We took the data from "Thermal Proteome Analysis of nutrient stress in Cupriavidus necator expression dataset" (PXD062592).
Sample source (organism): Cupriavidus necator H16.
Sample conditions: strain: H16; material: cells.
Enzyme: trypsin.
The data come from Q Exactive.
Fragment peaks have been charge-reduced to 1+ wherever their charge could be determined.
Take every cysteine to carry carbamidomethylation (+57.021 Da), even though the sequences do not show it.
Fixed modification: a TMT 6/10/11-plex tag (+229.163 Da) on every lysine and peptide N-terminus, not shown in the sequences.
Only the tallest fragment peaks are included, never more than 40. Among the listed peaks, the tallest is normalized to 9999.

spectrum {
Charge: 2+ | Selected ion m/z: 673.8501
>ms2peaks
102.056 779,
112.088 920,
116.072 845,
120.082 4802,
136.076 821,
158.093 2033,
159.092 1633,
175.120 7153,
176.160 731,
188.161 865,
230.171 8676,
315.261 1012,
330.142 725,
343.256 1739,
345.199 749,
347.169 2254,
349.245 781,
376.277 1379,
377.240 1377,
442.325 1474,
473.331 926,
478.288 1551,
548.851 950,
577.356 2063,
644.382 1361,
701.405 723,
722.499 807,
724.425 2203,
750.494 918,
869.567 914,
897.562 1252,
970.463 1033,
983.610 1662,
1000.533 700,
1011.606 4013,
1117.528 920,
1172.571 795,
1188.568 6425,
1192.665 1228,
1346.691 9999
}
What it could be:
  FTVFFEGDR [0.99]
PTMs: only the fixed ones
Formula: C61[13C]4H92N13[15N]O17
Calculated monoisotopic mass: 1345.6869 Da
Precursor mass error: -1.0 ppm
Explained intensity: 58%
From protein: Outer membrane protein assembly factor BamE (bamE, Q0K704)
Observed mass: 1345.686 Da
Fragment annotation: {"102.056": "Imm-E", "112.088": "Imm-R-NH3", "120.082": "Imm-F", "158.093": "y1-NH3", "175.120": "y1", "230.171": "cleaved tag", "330.142": "y3-NH3", "347.169": "y3", "349.245": "a1", "377.240": "b1", "478.288": "b2", "577.356": "b3", "724.425": "b4", "970.463": "y8", "1000.533": "b6", "1346.691": "precursor"}